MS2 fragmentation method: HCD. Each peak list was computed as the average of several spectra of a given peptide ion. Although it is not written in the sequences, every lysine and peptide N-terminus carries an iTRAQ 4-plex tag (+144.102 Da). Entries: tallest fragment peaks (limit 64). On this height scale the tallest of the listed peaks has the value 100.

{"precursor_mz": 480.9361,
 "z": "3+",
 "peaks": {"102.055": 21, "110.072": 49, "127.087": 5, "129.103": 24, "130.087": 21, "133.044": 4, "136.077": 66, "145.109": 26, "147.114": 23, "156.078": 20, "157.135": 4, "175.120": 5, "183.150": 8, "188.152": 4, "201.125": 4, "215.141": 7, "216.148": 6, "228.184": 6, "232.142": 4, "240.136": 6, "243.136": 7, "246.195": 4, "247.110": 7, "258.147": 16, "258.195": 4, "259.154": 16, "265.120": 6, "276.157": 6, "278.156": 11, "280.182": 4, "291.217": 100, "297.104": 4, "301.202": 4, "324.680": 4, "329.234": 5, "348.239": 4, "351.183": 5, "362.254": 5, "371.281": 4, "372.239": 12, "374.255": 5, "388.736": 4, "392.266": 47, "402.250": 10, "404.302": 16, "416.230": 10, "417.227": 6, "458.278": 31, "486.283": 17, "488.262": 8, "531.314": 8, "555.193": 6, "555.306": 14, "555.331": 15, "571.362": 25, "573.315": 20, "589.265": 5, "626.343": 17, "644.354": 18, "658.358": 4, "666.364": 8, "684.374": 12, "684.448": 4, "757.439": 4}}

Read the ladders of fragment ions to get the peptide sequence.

Precursor record: m/z 480.9361 | charge 3+ | neutral mass 1439.786 Da.

The y ladder begins at 19.018 (water plus a proton) and is read from the C-terminus:
y1 291.217: +272.199 = K(+144.10)
y2 392.266: +101.049 = T
y3 555.331: +163.065 = Y
y4 684.374: +129.043 = E
The whole peptide (MH+) lies 756.42 above the last y ion, matching a stretch of undetermined residues

b series from the N-terminal end, starting value H+ (1.007):
b1 259.154: +258.147 = N with the terminal +144.10
b2 372.239: +113.085 = L/I
b3 486.283: +114.044 = N
b4 573.315: +87.032 = S
b5 644.354: +71.039 = A
b6 757.439: +113.085 = L/I

The peptide that matches is NLNSAIEYTK, with a calculated mass of 1439.786 Da. Caveat: nothing in these steps tells L from I.

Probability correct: 0.99
Explained peaks: 102.055 Imm-E, 136.077 Imm-Y, 145.109 cleaved tag, 215.141 int(IE-CO), 243.136 int(IE), 247.110 int(YT-H2O), 259.154 b1, 265.120 int(YT), 291.217 y1, 372.239 b2, 374.255 y2-H2O, 392.266 y2, 486.283 b3, 555.306 b4-H2O, 555.331 y3, 573.315 b4, 626.343 b5-H2O, 644.354 b5, 666.364 y4-H2O, 684.374 y4, 757.439 b6